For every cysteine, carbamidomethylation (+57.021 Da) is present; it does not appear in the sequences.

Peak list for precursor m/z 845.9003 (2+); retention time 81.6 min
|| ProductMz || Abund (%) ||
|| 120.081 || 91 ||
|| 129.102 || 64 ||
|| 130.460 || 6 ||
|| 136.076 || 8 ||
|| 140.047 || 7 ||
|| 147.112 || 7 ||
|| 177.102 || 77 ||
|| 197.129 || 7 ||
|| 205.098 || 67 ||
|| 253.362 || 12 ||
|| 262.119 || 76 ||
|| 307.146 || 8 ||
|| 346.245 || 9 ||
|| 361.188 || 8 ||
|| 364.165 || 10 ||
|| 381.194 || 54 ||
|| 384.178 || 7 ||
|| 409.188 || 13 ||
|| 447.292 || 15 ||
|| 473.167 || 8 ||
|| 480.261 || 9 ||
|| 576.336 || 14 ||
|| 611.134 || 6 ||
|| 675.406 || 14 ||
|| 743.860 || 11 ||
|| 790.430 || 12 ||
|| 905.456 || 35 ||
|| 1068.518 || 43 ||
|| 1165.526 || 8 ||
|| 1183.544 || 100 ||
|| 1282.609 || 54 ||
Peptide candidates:
1. GFGFVDYDDVETAKK, confident
Molecular formula: C77H111N17O26 | Theoretical neutral mass: 1689.7886 Da | Intensity explained: 90% | Bond coverage: 12 of 14 | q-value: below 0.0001 | Protein match: Serine/arginine-rich splicing factor 2 (NEMVEDRAFT_v1g244349, A7SCR4) | Protein positions: 516-530 | Species: Nematostella vectensis | Residues the ladder does not order: G1-F2, A13-K14
Fragment assignments: Imm-F at 120.081, y1-H2O at 129.102, Imm-Y at 136.076, y1 at 147.112, a2 at 177.102, b2 at 205.098, b3 at 262.119, y3 at 346.245, a4 at 381.194, b4 at 409.188, y4 at 447.292, y5 at 576.336, y6 at 675.406, y13^2+ at 743.860, y7 at 790.430, y8 at 905.456, y9 at 1068.518, y10-H2O at 1165.526, y10 at 1183.544, y11 at 1282.609

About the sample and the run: Organism: Nematostella vectensis. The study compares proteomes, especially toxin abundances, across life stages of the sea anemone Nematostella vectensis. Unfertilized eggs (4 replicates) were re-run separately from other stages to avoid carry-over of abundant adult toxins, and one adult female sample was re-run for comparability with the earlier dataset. Enzymatic digestion was performed using trypsin. Fragment spectra were generated by HCD and measured on Q Exactive.